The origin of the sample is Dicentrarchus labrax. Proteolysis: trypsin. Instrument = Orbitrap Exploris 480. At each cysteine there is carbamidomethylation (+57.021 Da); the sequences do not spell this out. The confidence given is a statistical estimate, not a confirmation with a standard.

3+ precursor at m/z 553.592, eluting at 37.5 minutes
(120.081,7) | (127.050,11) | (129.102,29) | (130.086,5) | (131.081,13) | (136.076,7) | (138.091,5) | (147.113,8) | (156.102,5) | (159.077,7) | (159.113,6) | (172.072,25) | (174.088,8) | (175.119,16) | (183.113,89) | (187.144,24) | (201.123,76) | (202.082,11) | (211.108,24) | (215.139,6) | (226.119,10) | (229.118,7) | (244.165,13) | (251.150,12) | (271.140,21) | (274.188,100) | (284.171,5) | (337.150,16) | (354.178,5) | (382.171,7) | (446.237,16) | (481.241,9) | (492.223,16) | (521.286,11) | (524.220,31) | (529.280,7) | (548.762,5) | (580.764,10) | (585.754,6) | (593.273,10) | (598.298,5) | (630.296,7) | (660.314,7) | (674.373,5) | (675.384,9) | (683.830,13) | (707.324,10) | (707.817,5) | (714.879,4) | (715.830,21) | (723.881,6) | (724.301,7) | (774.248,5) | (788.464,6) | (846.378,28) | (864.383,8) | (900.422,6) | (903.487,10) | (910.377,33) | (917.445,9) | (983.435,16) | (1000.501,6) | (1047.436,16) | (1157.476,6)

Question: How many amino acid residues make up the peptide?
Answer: A total of 15 residues.

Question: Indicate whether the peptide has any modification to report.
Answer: Yes, specifically oxidation on M11.

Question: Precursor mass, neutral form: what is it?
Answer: 1657.754 Da, i.e. (m/z − 1.00728) × 3.

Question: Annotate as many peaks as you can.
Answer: 175.119 is y_1 | 274.188 is y_2 | 446.237 is y_4 | 593.273 is y_5 | 910.377 is y_8 | 1047.436 is y_9 | 524.220 is y_9(2+) | 580.764 is y_10(2+) | 630.296 is y_11(2+) | 715.830 is y_13(2+) | 229.118 is b_2 | 660.314 is y_6-CH4SO | 846.378 is y_8-CH4SO | 983.435 is y_9-CH4SO | 492.223 is y_9-CH4SO(2+) | 548.762 is y_10-CH4SO(2+) | 598.298 is y_11-CH4SO(2+) | 683.830 is y_13-CH4SO(2+) | 707.324 is y_13-NH3(2+) | 211.108 is b_2-H2O | 382.171 is b_4-H2O | 481.241 is b_5-H2O | 917.445 is b_9-H2O | 201.123 is a_2 | 172.072 is internal GN | 251.150 is internal LH | 271.140 is internal VGN

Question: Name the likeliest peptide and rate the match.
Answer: EVGNVLHGEMM(ox)GDVR
Chance of being right: 0.95

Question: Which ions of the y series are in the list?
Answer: y1, y2, y4, y5, y8, y9, y10, y11 and y13.

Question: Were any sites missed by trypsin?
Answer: Missed cleavages: none.

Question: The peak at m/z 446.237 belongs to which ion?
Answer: m/z: 446.237 | Ion: y_4 | Description: the last 4 residues (GDVR), charge 1+

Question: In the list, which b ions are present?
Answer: b2.